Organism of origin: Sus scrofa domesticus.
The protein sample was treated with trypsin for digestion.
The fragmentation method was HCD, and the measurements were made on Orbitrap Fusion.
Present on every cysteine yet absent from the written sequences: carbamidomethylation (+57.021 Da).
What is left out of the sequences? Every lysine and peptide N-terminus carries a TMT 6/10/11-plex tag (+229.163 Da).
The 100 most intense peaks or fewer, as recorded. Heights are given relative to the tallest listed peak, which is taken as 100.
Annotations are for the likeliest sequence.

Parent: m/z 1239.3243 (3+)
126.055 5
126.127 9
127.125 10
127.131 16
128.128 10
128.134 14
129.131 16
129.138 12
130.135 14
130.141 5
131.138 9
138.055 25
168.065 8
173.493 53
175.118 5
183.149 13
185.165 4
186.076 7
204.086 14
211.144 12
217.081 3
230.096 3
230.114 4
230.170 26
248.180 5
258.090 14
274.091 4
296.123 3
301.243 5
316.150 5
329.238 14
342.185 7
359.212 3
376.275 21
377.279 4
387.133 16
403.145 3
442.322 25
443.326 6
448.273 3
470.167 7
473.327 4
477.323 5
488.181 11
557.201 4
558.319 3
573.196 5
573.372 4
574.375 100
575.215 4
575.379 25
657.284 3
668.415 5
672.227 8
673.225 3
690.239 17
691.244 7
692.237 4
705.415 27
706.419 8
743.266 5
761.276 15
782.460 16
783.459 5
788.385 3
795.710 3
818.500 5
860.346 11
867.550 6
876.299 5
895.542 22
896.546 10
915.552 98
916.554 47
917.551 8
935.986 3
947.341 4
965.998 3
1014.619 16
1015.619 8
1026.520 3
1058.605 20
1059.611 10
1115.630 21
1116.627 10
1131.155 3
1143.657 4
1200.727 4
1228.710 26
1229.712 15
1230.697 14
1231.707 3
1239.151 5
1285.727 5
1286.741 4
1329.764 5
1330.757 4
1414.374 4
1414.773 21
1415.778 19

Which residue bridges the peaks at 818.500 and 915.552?
The residue matching the gap of 97.052 is proline (P), residue mass 97.053.

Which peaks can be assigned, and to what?
y1 376.275, y2 477.323, y3 574.375, y4 705.415, y5 818.500, y6 915.552, y7 1014.619, y8 1143.657, y9 1230.697, y10 1329.764, b1 329.238, b2 442.322, b4 668.415, b5 782.460, b6 895.542, b7 1058.605, b8 1115.630, b9 1228.710, b10 1285.727, b11 1414.773, a1 301.243, a6 867.550, internal LP-CO 183.149, internal LP 211.144, internal SE 217.081, internal PC-CO 230.096, internal PC 258.090, internal VSE 316.150, internal PLM 342.185, internal EPC 387.133, internal PCET 488.181, internal PCETS 575.215, internal PCETSD 690.239, whole tag 230.170, reporter ion 126.127, reporter ion 127.125, reporter ion 127.131, reporter ion 128.128, reporter ion 128.134, reporter ion 129.131, reporter ion 129.138, reporter ion 130.135, reporter ion 130.141, reporter ion 131.138, y1 isotope 377.279, b2 isotope 443.326, y3 isotope 575.379, internal PCETSD isotope 691.244, y4 isotope 706.419, b5 isotope 783.459, b6 isotope 896.546, y6 isotope 916.554, y6 2nd isotope 917.551, y7 isotope 1015.619, b7 isotope 1059.611, b8 isotope 1116.627, b9 isotope 1229.712, y9 isotope 1231.707, b10 isotope 1286.741, y10 isotope 1330.757, b11 isotope 1415.778

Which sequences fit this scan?
VLPENIYGIGEPCETSDAVLVSEVPLMPTK (confident)

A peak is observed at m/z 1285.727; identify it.
mz=1285.727; ion=b10; description=the first 10 residues (VLPENIYGIG), charge 1+

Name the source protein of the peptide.
Titin (A0A8D0P1X1), residues 23219 to 23248; the same sequence is also encoded elsewhere (other genes: 17).

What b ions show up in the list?
b1, b2, b4, b5, b6, b7, b8, b9, b10 and b11.

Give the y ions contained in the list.
y1, y2, y3, y4, y5, y6, y7, y8, y9 and y10.